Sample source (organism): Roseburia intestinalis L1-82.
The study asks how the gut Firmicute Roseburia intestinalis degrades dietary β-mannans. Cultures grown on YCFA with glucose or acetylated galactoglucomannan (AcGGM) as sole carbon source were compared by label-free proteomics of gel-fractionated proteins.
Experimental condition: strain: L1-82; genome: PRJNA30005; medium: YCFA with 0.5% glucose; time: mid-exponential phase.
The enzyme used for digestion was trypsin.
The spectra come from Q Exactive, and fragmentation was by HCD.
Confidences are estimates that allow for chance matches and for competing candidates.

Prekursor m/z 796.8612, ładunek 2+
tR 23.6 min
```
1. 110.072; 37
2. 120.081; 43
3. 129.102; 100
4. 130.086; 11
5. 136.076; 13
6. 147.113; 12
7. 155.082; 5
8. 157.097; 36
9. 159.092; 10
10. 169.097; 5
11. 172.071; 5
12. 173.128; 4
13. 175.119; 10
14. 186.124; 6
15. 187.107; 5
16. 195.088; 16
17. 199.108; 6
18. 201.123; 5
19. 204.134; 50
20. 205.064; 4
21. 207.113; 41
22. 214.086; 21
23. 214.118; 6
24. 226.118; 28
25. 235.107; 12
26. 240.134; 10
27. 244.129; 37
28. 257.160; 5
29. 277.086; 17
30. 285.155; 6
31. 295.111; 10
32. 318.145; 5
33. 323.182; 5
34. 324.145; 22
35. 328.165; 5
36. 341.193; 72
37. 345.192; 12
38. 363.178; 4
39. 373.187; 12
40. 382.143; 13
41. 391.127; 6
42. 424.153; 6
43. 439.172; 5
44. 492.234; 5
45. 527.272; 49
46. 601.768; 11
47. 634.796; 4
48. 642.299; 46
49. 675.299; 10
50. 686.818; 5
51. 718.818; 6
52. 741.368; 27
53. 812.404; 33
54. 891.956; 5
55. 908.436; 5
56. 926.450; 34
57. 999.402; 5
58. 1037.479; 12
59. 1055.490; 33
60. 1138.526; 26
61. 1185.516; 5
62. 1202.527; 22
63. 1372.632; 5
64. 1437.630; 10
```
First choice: GVSFM(ox)ENAVDWHGK
Estimated probability: 99%
Modifications: oxidation on M5
Monoisotopic mass: 1591.7089 Da
Matched intensity: 86%
Backbone bonds with an ion: 12 of 13
Protein's organism: Roseburia intestinalis
Precursor neutral mass: 1591.708 Da
Stretches of unproven order: G1-V2
Ions assigned:
147.113 y1 +K
204.134 y2 +G
341.193 y3 +H
527.272 y4 +W
642.299 y5 +D
741.368 y6 +V
812.404 y7 +A
926.450 y8 +N
1055.490 y9 +E
1202.527 y10 +M(ox)
601.768 y10²⁺
675.299 y11²⁺ +F
718.818 y12²⁺ +S
157.097 b2 +GV
244.129 b3 +S
130.086 y1-NH3
186.124 y2-H2O
187.107 y2-NH3
323.182 y3-H2O
908.436 y8-H2O
1037.479 y9-H2O
1138.526 y10-CH4SO
1372.632 y12-CH4SO
686.818 y12-CH4SO²⁺
226.118 b3-H2O
373.187 b4-H2O
129.102 a2
195.088 internal HG
207.113 internal SF-CO
235.107 internal SF
277.086 internal M(ox)E
285.155 internal NAV
295.111 internal FM(ox)
324.145 internal WH
382.143 internal SFM(ox)
391.127 internal M(ox)EN
424.153 internal FM(ox)E
439.172 internal DWH
110.072 Imm-H
120.081 Imm-F
159.092 Imm-W